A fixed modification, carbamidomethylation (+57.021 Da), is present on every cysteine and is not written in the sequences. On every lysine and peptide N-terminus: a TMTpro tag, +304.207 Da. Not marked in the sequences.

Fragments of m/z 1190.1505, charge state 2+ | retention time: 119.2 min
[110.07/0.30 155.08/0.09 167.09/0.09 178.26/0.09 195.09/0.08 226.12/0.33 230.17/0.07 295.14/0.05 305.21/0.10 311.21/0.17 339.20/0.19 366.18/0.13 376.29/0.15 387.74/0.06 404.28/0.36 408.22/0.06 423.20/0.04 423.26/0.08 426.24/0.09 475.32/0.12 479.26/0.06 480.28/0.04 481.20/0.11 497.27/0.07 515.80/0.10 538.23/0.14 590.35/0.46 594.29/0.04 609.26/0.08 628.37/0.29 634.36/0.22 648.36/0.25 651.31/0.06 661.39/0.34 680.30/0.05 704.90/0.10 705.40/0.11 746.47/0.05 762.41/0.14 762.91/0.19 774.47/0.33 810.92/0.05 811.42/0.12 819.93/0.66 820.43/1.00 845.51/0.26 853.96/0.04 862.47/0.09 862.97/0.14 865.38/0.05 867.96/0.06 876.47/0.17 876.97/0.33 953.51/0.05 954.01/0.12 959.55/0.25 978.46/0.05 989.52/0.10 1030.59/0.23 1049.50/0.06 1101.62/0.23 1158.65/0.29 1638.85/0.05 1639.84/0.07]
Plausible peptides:
  VADALANAAGHLDDLPGALSAL - 99%
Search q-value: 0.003 | Measured neutral mass: 2378.286 Da | Residues whose order the peaks leave open: P16-G17, A18-L22
Peak annotations:
628.37,y7+
404.28,b1+
475.32,b2+
590.35,b3+
661.39,b4+
774.47,b5+
845.51,b6+
959.55,b7+
1030.59,b8+
1101.62,b9+
1158.65,b10+
648.36,b11++
704.90,b12++
762.41,b13++
1638.85,b14+
819.93,b14++
876.47,b15++
953.51,b17++
810.92,b14-H2O++
811.42,b14-NH3++
867.96,b15-NH3++
376.29,a1+
746.47,a5+
155.08,internal PG
167.09,internal GH-CO
195.09,internal GH
226.12,internal PGA
339.20,internal LPGA
366.18,internal HLD
423.20,internal GHLD
426.24,internal PGALS
481.20,internal HLDD
497.27,internal PGALSA
110.07,H immonium
305.21,tag ion
705.40,b12++ 13C
762.91,b13++ 13C
820.43,b14++ 13C
876.97,b15++ 13C
1639.84,b14+ 13C

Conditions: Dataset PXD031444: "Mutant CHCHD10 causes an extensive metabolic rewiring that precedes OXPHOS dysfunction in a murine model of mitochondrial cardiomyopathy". organism=Mus musculus. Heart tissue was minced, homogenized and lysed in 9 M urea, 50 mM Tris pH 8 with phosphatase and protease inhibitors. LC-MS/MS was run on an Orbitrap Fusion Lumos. Digested with trypsin. MS2 spectra: HCD, acquired on Orbitrap Fusion Lumos.